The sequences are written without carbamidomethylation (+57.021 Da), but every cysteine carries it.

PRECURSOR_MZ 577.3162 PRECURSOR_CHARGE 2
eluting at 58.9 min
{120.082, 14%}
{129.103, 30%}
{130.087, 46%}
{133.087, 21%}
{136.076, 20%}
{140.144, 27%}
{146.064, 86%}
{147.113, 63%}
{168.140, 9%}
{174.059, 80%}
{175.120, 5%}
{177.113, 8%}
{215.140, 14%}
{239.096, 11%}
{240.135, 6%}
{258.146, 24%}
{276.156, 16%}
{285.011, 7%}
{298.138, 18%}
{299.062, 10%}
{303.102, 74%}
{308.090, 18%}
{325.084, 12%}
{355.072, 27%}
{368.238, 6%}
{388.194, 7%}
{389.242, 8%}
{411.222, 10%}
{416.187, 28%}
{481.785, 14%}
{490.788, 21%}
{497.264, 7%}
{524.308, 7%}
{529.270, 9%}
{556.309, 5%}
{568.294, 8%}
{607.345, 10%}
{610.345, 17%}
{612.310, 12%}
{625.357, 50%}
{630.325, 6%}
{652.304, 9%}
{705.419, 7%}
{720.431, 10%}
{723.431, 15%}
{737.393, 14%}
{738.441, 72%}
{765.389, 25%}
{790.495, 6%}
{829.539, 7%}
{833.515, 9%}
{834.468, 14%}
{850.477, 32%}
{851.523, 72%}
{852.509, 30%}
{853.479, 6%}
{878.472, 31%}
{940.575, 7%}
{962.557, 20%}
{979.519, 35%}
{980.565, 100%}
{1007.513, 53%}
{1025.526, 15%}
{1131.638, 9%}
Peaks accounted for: 147.113 (y1), 276.156 (y2), 389.242 (y3), 1025.526 (y8), 652.304 (b5), 765.389 (b6), 878.472 (b7), 1007.513 (b8), 129.103 (y1-H2O), 130.087 (y1-NH3), 258.146 (y2-H2O), 737.393 (a6), 850.477 (a7), 979.519 (a8)
Candidate sequences: {"KCIDILIEK with a sodium ion in place of a proton (+21.982 Da); the site is not settled": 0.90}
From protein: Cullin-1 (CUL1, Q13616)
Protein positions: 751-759

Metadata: Species: Homo sapiens. The enzyme used for digestion was trypsin. Which instrument and fragmentation? Q Exactive and HCD.